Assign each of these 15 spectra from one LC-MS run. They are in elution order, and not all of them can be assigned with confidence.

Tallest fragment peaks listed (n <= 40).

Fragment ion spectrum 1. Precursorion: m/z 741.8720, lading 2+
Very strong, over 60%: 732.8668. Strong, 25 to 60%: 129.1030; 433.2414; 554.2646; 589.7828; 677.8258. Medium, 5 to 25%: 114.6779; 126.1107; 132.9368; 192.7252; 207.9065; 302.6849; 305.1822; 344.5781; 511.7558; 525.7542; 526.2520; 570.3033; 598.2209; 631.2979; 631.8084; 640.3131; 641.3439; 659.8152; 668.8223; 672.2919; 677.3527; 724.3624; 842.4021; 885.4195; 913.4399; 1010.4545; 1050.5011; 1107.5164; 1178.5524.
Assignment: EREGAEAVAHGATGK (confidence 0.99)
Residues whose order the peaks leave open: R2-E6, A7-V8
Fragment annotation: 129.10 is y1-H2O, 305.18 is y3, 433.24 is y5, 525.75 is b10²⁺, 526.25 is b10²⁺ isotope, 554.26 is b11²⁺, 570.30 is y6, 589.78 is b12²⁺, 631.30 is b13-H2O²⁺, 640.31 is b13²⁺, 641.34 is y7, 659.82 is b14-H2O²⁺, 668.82 is b14²⁺, 672.29 is b6, 677.35 is y14²⁺, 732.87 is p-H2O²⁺, 842.40 is b8, 913.44 is b9, 1050.50 is b10, 1107.52 is b11, 1178.55 is b12

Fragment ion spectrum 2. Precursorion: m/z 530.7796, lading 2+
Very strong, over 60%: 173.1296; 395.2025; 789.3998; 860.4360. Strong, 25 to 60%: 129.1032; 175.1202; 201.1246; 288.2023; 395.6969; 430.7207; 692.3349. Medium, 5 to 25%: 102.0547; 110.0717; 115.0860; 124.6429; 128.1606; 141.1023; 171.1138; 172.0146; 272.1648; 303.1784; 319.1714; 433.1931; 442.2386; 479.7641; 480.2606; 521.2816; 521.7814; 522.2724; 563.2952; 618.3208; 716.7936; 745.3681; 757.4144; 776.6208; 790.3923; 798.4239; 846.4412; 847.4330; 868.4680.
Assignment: TVAPEEMKR (confidence 0.99)
Residues whose order the peaks leave open: E6-K8
Fragment annotation: 102.05 is imm(E), 171.11 is internal VA, 173.13 is a2, 175.12 is y1, 201.12 is b2, 272.16 is b3, 395.20 is y6²⁺, 430.72 is y7²⁺, 480.26 is y8²⁺, 521.78 is p-H2O²⁺, 522.27 is p-NH3²⁺, 563.30 is y4, 692.33 is y5, 789.40 is y6, 860.44 is y7

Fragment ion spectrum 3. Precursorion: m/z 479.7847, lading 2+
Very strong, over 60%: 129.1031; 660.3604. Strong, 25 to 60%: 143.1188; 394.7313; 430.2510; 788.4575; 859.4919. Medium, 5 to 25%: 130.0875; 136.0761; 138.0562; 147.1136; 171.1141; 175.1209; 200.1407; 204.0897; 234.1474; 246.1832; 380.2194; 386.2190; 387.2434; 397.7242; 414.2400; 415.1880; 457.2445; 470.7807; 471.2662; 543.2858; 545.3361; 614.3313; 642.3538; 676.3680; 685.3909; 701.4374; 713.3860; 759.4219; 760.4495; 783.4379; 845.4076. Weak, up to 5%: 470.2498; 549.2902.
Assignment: VAKDGIEVK (confidence 0.99)
Residues whose order the peaks leave open: G5-E7
Fragment annotation: 129.10 is y1-H2O, 130.09 is y1-NH3, 143.12 is a2, 147.11 is y1, 171.11 is b2, 200.14 is internal AK, 246.18 is y2, 386.22 is y7-NH3²⁺, 394.73 is y7²⁺, 397.72 is b8-H2O²⁺, 414.24 is b4, 415.19 is internal DGIE, 430.25 is y8²⁺, 470.78 is p-H2O²⁺, 471.27 is p-NH3²⁺, 545.34 is y5, 642.35 is y6-H2O, 660.36 is y6, 685.39 is a7, 713.39 is b7, 788.46 is y7, 859.49 is y8

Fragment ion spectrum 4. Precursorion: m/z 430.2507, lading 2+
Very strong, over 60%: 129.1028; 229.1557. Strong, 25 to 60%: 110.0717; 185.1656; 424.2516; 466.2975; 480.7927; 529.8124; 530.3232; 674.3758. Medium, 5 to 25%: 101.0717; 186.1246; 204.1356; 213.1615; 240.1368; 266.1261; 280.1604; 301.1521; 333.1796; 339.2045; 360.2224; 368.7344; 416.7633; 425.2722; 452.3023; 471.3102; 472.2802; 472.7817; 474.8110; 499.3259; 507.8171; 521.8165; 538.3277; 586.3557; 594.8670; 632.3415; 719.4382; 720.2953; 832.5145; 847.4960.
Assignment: GKDIIEGK (confidence 0.45)
Fragment annotation: 129.10 is y1-H2O, 186.12 is b2, 204.14 is y2, 301.15 is b3, 333.18 is y3, 674.38 is y6

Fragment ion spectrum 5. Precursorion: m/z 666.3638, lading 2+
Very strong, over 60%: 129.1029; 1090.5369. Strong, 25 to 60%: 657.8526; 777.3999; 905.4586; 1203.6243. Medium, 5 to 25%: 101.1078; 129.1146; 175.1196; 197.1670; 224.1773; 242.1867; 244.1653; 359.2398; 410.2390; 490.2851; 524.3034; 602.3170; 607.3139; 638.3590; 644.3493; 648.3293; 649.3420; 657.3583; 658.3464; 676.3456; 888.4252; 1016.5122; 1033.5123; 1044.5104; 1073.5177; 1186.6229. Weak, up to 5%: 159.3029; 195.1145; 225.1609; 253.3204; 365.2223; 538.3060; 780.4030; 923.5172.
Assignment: KLGQQTGEMALR (confidence 0.99)
Residues whose order the peaks leave open: G7-E8
Fragment annotation: 101.11 is a1, 129.11 is imm(R), 175.12 is y1, 224.18 is b2-H2O, 225.16 is b2-NH3, 242.19 is b2, 359.24 is y3, 410.24 is b4-NH3, 490.29 is y4, 538.31 is b5-NH3, 602.32 is y11²⁺, 638.36 is b6-H2O, 657.36 is p-H2O²⁺, 657.85 is p-NH3²⁺, 658.35 is y6-H2O, 676.35 is y6, 777.40 is y7, 888.43 is y8-NH3, 905.46 is y8, 1033.51 is y9, 1044.51 is b10, 1073.52 is y10-NH3, 1090.54 is y10, 1203.62 is y11

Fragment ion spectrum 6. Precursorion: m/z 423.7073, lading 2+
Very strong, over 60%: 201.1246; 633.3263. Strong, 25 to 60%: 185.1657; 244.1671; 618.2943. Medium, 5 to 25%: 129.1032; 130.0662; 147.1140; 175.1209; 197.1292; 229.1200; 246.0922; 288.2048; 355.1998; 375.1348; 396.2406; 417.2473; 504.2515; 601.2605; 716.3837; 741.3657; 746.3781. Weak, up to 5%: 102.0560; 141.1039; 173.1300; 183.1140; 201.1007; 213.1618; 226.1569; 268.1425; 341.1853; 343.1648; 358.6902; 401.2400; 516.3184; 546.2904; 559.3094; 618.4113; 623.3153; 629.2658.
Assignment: DLNMEPK (confidence 0.90)
Residues whose order the peaks leave open: D1-L2, M4-E5
Fragment annotation: 102.06 is imm(E), 129.10 is y1-H2O, 147.11 is y1, 201.12 is a2, 226.16 is y2-H2O, 229.12 is b2, 244.17 is y2, 246.09 is internal NM, 343.16 is b3, 355.20 is y3-H2O, 375.13 is internal NME, 504.25 is y4, 618.29 is y5

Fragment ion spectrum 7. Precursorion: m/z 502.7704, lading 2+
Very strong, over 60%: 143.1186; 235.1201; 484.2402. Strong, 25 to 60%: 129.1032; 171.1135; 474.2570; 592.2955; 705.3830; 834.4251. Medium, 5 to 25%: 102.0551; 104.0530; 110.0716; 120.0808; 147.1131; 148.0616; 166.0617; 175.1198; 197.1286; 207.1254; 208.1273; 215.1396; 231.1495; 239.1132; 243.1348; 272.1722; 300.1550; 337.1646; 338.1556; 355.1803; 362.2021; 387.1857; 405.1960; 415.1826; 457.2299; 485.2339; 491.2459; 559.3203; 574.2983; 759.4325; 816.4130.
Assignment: GLELTESQK (confidence 0.99)
Residues whose order the peaks leave open: S7-Q8
Fragment annotation: 102.06 is imm(E), 129.10 is y1-H2O, 143.12 is a2, 147.11 is y1, 171.11 is b2, 197.13 is internal LT-H2O, 215.14 is internal LT, 243.13 is internal LE, 300.16 is b3, 362.20 is y3, 474.26 is y8²⁺, 491.25 is y4, 592.30 is y5, 705.38 is y6, 816.41 is y7-H2O, 834.43 is y7

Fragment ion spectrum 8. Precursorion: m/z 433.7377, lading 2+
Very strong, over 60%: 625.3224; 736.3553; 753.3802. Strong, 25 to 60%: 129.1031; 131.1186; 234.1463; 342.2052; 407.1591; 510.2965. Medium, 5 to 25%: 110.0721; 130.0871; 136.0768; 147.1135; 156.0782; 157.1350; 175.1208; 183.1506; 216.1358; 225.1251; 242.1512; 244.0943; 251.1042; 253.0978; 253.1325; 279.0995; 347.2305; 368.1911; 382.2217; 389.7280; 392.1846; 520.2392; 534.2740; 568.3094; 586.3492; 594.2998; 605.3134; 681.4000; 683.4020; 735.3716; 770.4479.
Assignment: IQDYLSK (confidence 0.99)
Residues whose order the peaks leave open: none
Fragment annotation: 129.10 is y1-H2O, 130.09 is y1-NH3, 136.08 is imm(Y), 147.11 is y1, 216.14 is y2-H2O, 225.13 is b2-NH3, 234.15 is y2, 242.15 is b2, 244.09 is internal QD, 251.10 is internal DY-CO, 279.10 is internal DY, 347.23 is y3, 368.19 is y6-H2O²⁺, 392.18 is internal DYL, 407.16 is internal QDY, 510.30 is y4, 520.24 is b4, 625.32 is y5, 735.37 is y6-H2O, 736.36 is y6-NH3, 753.38 is y6

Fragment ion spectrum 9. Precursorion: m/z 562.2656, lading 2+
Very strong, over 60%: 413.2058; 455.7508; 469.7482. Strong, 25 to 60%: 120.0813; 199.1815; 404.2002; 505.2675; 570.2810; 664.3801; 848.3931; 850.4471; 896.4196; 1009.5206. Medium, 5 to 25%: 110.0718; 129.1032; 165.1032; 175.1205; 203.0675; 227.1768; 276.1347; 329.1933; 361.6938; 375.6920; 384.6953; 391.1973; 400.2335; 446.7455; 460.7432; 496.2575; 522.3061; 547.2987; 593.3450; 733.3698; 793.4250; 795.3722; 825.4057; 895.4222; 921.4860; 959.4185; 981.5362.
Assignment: FQDGEFAPGR (confidence 0.95)
Residues whose order the peaks leave open: F1-Q2, G4-E5, P8-G9
Fragment annotation: 120.08 is imm(F), 175.12 is y1, 276.13 is b2, 329.19 is y3, 400.23 is y4, 547.30 is y5, 733.37 is y7, 848.39 is y8, 959.42 is y9-NH3

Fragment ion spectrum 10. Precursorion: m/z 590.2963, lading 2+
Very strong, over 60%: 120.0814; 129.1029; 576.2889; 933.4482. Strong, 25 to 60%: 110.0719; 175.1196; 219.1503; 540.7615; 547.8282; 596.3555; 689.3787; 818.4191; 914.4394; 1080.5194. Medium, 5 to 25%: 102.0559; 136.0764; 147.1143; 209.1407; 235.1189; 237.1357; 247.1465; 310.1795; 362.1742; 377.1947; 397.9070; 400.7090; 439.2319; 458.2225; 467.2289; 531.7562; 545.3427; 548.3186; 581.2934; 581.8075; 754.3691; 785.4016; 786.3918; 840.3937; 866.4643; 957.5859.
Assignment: VFDELHTYR (confidence 0.99)
Residues whose order the peaks leave open: T7-Y8
Fragment annotation: 102.06 is imm(E), 110.07 is imm(H), 120.08 is imm(F), 136.08 is imm(Y), 175.12 is y1, 219.15 is a2, 247.15 is b2, 362.17 is b3, 400.71 is y6-H2O²⁺, 439.23 is y3, 458.22 is y7-H2O²⁺, 467.23 is y7²⁺, 531.76 is y8-H2O²⁺, 540.76 is y8²⁺, 576.29 is y4, 581.29 is p-H2O²⁺, 689.38 is y5, 818.42 is y6, 933.45 is y7, 1080.52 is y8

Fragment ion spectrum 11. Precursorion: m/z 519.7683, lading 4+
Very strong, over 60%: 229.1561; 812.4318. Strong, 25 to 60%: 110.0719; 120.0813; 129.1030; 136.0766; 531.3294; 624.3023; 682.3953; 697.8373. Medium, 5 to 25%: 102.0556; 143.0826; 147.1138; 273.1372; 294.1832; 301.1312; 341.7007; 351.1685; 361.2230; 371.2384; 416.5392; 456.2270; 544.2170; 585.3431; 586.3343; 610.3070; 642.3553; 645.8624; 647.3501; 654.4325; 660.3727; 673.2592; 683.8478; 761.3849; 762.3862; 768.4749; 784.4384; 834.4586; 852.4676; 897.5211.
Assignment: HYQDELHRPAFPYKFK (confidence 0.99)
Residues whose order the peaks leave open: H1-Y2, Q3-D4, H7-A10, Y13-K14
Fragment annotation: 102.06 is imm(E), 110.07 is imm(H), 120.08 is imm(F), 129.10 is y1-H2O, 136.08 is imm(Y), 147.11 is y1, 273.14 is a2, 294.18 is y2, 301.13 is b2, 341.70 is y5²⁺, 416.54 is b10³⁺, 544.22 is b4, 585.34 is y4, 624.30 is b10²⁺, 645.86 is y10²⁺, 673.26 is b5, 682.40 is y5, 697.84 is b11²⁺, 812.43 is y6-NH3

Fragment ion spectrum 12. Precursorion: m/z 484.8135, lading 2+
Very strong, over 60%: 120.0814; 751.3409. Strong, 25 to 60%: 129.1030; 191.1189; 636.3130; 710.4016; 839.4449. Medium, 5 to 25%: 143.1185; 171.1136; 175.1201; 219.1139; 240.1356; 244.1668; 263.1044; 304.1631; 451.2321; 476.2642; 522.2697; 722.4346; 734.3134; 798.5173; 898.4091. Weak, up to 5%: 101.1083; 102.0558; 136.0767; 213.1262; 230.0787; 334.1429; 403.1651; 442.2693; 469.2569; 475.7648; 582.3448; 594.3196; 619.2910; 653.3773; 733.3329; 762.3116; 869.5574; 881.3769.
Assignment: VAAGTIVIPK (confidence 0.30)
Fragment annotation: 101.11 is imm(K), 129.10 is y1-H2O, 143.12 is a2, 171.11 is b2, 244.17 is y2, 798.52 is y8, 869.56 is y9

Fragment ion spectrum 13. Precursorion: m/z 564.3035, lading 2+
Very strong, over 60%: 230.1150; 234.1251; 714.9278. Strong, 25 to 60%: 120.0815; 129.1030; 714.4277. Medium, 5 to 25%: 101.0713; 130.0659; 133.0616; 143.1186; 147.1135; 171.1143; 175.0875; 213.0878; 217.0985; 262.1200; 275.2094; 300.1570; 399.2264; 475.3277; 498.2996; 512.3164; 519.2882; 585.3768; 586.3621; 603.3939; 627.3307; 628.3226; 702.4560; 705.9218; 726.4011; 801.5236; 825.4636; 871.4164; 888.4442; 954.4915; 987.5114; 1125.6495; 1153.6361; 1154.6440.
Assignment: VAEVVLGTEPN (confidence 0.99)
Residues whose order the peaks leave open: V1-A2, L6-E9
Fragment annotation: 133.06 is y1, 143.12 is a2, 171.11 is b2, 213.09 is y2-NH3, 230.12 is y2, 300.16 is b3, 399.23 is b4, 498.30 is b5

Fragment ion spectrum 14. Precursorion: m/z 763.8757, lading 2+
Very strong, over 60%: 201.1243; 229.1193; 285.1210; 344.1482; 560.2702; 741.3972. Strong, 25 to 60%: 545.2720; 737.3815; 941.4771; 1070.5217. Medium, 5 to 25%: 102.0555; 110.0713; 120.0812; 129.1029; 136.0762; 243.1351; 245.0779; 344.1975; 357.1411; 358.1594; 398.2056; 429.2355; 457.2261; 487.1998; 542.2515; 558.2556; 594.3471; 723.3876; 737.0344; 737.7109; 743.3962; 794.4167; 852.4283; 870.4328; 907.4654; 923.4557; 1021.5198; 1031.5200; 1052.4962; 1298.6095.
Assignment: VEDLEAEPVFIHE (confidence 0.99)
Residues whose order the peaks leave open: V1-E2, P8-V9, H12-E13
Fragment annotation: 102.06 is imm(E), 110.07 is imm(H), 120.08 is imm(F), 201.12 is a2, 229.12 is b2, 243.14 is internal LE, 245.08 is internal ED, 285.12 is y2, 344.15 is b3, 344.20 is internal PVF, 358.16 is internal EDL, 398.21 is y3, 545.27 is y4, 594.35 is internal PVFIH, 723.39 is y6-H2O, 741.40 is y6, 852.43 is y7-H2O, 870.43 is y7, 941.48 is y8, 1070.52 is y9

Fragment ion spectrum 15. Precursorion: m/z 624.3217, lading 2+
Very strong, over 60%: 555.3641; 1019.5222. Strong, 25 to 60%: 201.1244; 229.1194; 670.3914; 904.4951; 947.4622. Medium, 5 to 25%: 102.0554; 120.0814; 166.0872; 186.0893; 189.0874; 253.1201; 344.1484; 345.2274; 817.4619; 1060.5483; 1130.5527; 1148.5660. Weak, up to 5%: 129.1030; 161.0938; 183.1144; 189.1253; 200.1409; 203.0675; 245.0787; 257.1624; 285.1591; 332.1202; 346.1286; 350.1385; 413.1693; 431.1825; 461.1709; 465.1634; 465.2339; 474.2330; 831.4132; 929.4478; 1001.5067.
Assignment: VEDSFDPIRLG (confidence 0.99)
Residues whose order the peaks leave open: P7-I8, L10-G11
Fragment annotation: 102.06 is imm(E), 120.08 is imm(F), 189.13 is y2, 201.12 is a2, 203.07 is internal DS, 229.12 is b2, 245.08 is internal ED, 344.15 is b3, 345.23 is y3, 350.14 is internal DSF, 413.17 is b4-H2O, 431.18 is b4, 465.16 is internal DSFD, 555.36 is y5, 670.39 is y6, 817.46 is y7, 904.50 is y8, 1001.51 is y9-H2O, 1019.52 is y9, 1130.55 is y10-H2O, 1148.57 is y10

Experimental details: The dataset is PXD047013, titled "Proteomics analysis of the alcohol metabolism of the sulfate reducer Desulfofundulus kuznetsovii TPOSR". Material from Desulfofundulus sp. TPOSR was analysed. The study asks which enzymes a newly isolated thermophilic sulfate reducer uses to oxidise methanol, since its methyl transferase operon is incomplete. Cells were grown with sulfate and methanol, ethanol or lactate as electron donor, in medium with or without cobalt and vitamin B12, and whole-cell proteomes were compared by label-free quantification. Sample conditions: strain: TPOSR (DSM 110707); genome: GCF_011393055.1; material: cells; treatment: methanol (20 mM) as electron donor; time: mid-exponential phase. The sample was digested using trypsin. Peptides were fragmented with HCD and the spectra were recorded on Orbitrap Exploris 480.